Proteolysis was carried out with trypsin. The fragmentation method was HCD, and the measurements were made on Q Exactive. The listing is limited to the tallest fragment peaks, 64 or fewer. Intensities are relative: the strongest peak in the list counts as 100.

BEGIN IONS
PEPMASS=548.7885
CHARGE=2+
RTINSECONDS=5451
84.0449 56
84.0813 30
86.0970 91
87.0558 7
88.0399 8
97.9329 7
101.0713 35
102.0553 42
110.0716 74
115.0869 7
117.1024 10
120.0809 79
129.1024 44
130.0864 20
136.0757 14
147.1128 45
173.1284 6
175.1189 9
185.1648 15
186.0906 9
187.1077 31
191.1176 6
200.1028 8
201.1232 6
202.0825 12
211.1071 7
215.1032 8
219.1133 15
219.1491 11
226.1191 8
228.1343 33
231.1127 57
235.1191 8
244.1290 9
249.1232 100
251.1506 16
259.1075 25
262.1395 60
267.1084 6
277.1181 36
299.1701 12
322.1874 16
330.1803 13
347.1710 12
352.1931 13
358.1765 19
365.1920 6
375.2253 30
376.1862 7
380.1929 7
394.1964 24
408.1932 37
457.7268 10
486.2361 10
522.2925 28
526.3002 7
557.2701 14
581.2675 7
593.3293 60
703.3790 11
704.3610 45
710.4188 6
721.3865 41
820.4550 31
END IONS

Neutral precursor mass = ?
1095.562 Da, where the mass equals 2 times (m/z − 1.00728).

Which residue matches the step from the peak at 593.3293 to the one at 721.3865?
That is a gap of 128.0572, so it matches glutamine (Q) (residue mass 128.0586).

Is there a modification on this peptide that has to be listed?
No, nothing to report.

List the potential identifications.
EFVQAFLDK 0.99

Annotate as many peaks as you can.
E-H2O immonium: 84.0449
K-NH3 immonium: 84.0813
L/I immonium: 86.0970
D immonium: 88.0399
Q immonium: 101.0713
a1: 102.0553
F immonium: 120.0809
y1-H2O: 129.1024
y1-NH3: 130.0864
y1: 147.1128
int. AF-CO: 191.1176
int. QA: 200.1028
int. AF: 219.1133
int. VQ: 228.1343
y2-H2O: 244.1290
a2: 249.1232
b2-H2O: 259.1075
y2: 262.1395
b2: 277.1181
int. VQA: 299.1701
int. QAF: 347.1710
y6-H2O^2+: 352.1931
b3-H2O: 358.1765
y3: 375.2253
b3: 376.1862
b4-H2O: 486.2361
y4: 522.2925
b5-H2O: 557.2701
y5: 593.3293
y6-H2O: 703.3790
y6-NH3: 704.3610
y6: 721.3865
y7: 820.4550

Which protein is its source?
Protein disulfide-isomerase (NEMVEDRAFT_v1g118540, A7SHH5), residues 338 to 346.

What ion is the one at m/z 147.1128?
m/z 147.1128: y1, the last residue (K), charge 1+.